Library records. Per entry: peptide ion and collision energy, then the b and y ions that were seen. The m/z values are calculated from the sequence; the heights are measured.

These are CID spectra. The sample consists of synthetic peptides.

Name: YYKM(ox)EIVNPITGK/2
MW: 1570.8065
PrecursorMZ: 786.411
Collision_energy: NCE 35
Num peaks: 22
305.182 17 y3
327.134 4 b2
455.229 8 b3
515.319 44 y5
559.300 4 y10^2
602.264 12 b4
623.347 100 y11^2
629.362 54 y6
704.879 12 y12^2
713.358 10 b12^2
728.430 50 y7
731.307 21 b5
841.514 31 y8
844.391 19 b6
943.459 31 b7
970.557 42 y9
1057.502 31 b8
1117.592 67 y10
1245.687 8 y11
1267.639 15 b10
1368.687 8 b11
1425.708 2 b12

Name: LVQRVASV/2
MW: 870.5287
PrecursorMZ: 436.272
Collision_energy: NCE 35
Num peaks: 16
205.118 39 y2
213.160 33 b2
276.155 5 y3
330.195 7 y6^2
334.216 5 b6^2
341.218 5 b3
375.224 3 y4
377.732 26 b7^2
379.730 4 y7^2
497.319 6 b4
531.325 13 y5
596.388 14 b5
659.383 100 y6
667.425 73 b6
754.457 17 b7
758.452 3 y7

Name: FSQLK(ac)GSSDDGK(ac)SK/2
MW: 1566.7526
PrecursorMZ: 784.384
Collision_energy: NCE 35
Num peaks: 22
234.145 2 y2
363.166 4 b3
404.250 1 y3
461.272 7 y4
476.250 7 b4
576.299 8 y5
603.304 1 y11^2
646.356 35 b5
667.815 11 b12^2
691.326 7 y6
703.377 5 b6
710.849 2 y13^2
778.358 7 y7
865.390 16 y8
877.441 2 b8
922.411 100 y9
992.468 4 b9
1092.517 33 y10
1107.495 4 b10
1205.601 12 y11
1334.622 8 b12
1421.654 2 b13

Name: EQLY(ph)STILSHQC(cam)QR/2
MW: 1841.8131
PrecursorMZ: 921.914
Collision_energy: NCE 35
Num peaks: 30
303.178 3 y2
371.193 4 b3
463.208 18 y3
464.725 3 y7^2
521.267 1 y8^2
571.790 9 y9^2
591.267 19 y4
614.222 6 b4
626.784 7 b10^2
690.813 3 b11^2
701.254 4 b5
728.326 30 y5
736.821 21 y11^2
793.363 18 y12^2
802.302 4 b6
815.358 100 y6
834.858 5 b13^2
857.393 92 y13^2
915.386 4 b7
928.442 56 y7
1028.470 7 b8
1041.526 12 y8
1115.502 3 b9
1142.573 12 y9
1229.606 19 y10
1252.561 3 b10
1380.620 2 b11
1472.635 5 y11
1585.719 3 y12
1668.709 4 b13

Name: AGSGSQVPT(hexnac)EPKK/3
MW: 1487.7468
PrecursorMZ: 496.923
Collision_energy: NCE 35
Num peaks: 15
186.634 10 y3^2
216.098 4 b3
273.119 1 b4
372.261 3 y3
451.745 26 y6^2
488.210 10 b6
501.303 1 y4
565.309 9 y8^2
587.278 4 b7
608.825 16 y9^2
637.335 30 y10^2
671.828 6 b12^2
680.851 100 y11^2
709.362 26 y12^2
902.483 3 y6

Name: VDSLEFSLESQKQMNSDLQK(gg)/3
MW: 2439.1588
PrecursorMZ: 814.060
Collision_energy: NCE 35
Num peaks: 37
261.156 14 y1
302.135 3 b3
389.214 5 y2
415.219 1 b4
502.298 9 y3
539.253 1 y8^2
544.261 5 b5
603.301 6 y9^2
617.325 4 y4
667.330 2 y10^2
682.341 2 b12^2
691.330 9 b6
704.357 10 y5
710.846 17 y11^2
746.370 8 b13^2
775.367 19 y12^2
778.362 2 b7
818.400 3 y6
831.909 7 y13^2
868.912 6 b15^2
875.425 19 y14^2
891.446 4 b8
912.428 3 b16^2
949.441 100 y7
969.941 5 b17^2
1013.481 22 y16^2
1020.488 5 b9
1026.483 9 b18^2
1070.023 12 y17^2
1077.499 5 y8
1090.512 42 b19^2
1107.520 1 b10
1113.539 63 y18^2
1171.052 14 y19^2
1235.579 2 b11
1363.674 1 b12
1491.733 1 b13

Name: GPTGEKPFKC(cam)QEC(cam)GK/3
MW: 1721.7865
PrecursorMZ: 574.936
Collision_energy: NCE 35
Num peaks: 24
256.129 3 b3
364.165 7 y3
391.152 10 y6^2
442.193 3 b5
455.199 5 y7^2
471.756 2 b9^2
493.208 4 y4
528.734 1 y8^2
551.771 6 b10^2
577.260 2 y9^2
615.800 2 b11^2
621.266 5 y5
641.308 27 y10^2
680.322 7 b12^2
705.829 10 y11^2
734.340 99 y12^2
760.337 3 b13^2
781.297 19 y6
784.863 100 y13^2
788.848 5 b14^2
814.409 4 b8
909.392 2 y7
942.504 4 b9
1153.513 4 y9

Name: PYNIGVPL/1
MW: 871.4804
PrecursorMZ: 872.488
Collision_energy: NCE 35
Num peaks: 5
375.166 5 b3
488.250 6 b4
545.272 6 b5
644.340 100 b6
741.393 4 b7

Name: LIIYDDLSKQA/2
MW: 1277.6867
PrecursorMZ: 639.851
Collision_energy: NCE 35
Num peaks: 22
218.114 10 y2
227.175 18 b2
340.259 12 b3
346.208 6 y3
433.241 7 y4
470.225 1 y8^2
503.323 7 b4
526.767 18 y9^2
531.297 15 b9^2
546.325 5 y5
583.309 5 y10^2
595.327 100 b10^2
618.350 12 b5
661.352 4 y6
733.377 5 b6
776.378 7 y7
846.461 8 b7
933.493 10 b8
939.442 16 y8
1052.526 21 y9
1061.588 39 b9
1189.646 1 b10

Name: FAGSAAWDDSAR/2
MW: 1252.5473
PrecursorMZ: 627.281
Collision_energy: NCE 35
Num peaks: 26
219.113 9 b2
246.156 3 y2
276.134 6 b3
333.188 9 y3
363.166 7 b4
375.164 2 y6^2
410.683 1 y7^2
434.203 15 b5
446.201 3 y8^2
448.215 12 y4
489.717 5 y9^2
505.241 16 b6
518.228 15 y10^2
553.747 7 y11^2
563.242 41 y5
691.320 10 b7
749.321 100 y6
806.347 6 b8
820.358 73 y7
891.396 35 y8
921.374 6 b9
978.428 11 y9
1008.406 2 b10
1035.449 40 y10
1079.443 6 b11
1106.486 3 y11

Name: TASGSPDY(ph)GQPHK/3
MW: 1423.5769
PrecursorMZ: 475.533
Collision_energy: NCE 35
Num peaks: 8
173.092 9 b2
381.224 2 y3
405.171 2 y6^2
511.211 8 y8^2
554.727 3 y9^2
583.237 7 y10^2
626.753 100 y11^2
662.272 2 y12^2

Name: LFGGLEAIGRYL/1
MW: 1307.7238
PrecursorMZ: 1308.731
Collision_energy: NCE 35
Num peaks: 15
451.266 1 y3
508.288 3 y4
617.329 1 b6
621.372 3 y5
688.366 9 b7
692.409 44 y6
801.451 6 b8
821.452 3 y7
858.472 1 b9
934.536 3 y8
991.557 6 y9
1014.573 46 b10
1048.579 17 y10
1177.636 20 b11
1195.647 100 y11